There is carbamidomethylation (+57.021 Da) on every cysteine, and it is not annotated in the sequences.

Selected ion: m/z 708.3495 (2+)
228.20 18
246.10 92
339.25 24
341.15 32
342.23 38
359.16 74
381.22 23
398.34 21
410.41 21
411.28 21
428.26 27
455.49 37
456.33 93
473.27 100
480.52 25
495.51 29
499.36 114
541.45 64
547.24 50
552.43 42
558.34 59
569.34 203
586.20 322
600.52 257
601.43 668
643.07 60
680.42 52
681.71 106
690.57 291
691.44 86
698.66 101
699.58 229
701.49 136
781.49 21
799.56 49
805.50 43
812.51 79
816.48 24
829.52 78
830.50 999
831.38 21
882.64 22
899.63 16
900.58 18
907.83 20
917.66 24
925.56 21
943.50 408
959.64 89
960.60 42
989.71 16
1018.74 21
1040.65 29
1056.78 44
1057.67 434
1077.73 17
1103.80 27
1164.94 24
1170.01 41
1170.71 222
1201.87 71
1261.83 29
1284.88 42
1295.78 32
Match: MNLNIETTTQDK(+8.01)
Match confidence: 0.99
Calculated mass: 1414.6853 Da | Precursor mass error: -0.6 ppm | Share of listed intensity explained: 66% | Cleavages seen: 10 of 11 | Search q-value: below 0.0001 | Organism: Staphylococcus aureus | Order not shown by the fragments: Q10-D11
Peak labels:
- y3, 398.34
- y4, 499.36
- y5, 600.52
- y6, 701.49
- y7, 830.50
- y8, 943.50
- y9, 1057.67
- y10, 1170.71
- y11, 1284.88
- y11^2+, 643.07
- b2, 246.10
- b3, 359.16
- b4, 473.27
- b7, 816.48
- b8, 917.66
- b9, 1018.74
- b11, 1261.83
- y3-NH3, 381.22
- y7-H2O, 812.51
- y8-H2O, 925.56
- y9-NH3, 1040.65
- b2-H2O, 228.20
- b3-H2O, 341.15
- b3-NH3, 342.23
- b4-H2O, 455.49
- b4-NH3, 456.33
- b5-NH3, 569.34
- b7-NH3, 799.56
- b8-H2O, 899.63
- b8-NH3, 900.58
- a5, 558.34
- b5 or y10^2+, 586.20
- p-H2O^2+, 699.58
- y7 isotope, 831.38

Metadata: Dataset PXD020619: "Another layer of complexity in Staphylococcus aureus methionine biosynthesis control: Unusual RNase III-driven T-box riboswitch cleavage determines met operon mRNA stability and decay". The biological material was derived from Staphylococcus aureus subsp. aureus str. Newman. Experimental condition: strain: Newman; material: cells; medium: chemically defined medium without methionine; treatment: methionine addition after methionine deprivation; dose: 10 mM methionine. The digest was prepared with trypsin. Low-resolution MS/MS; allow 0.5 m/z on fragment masses.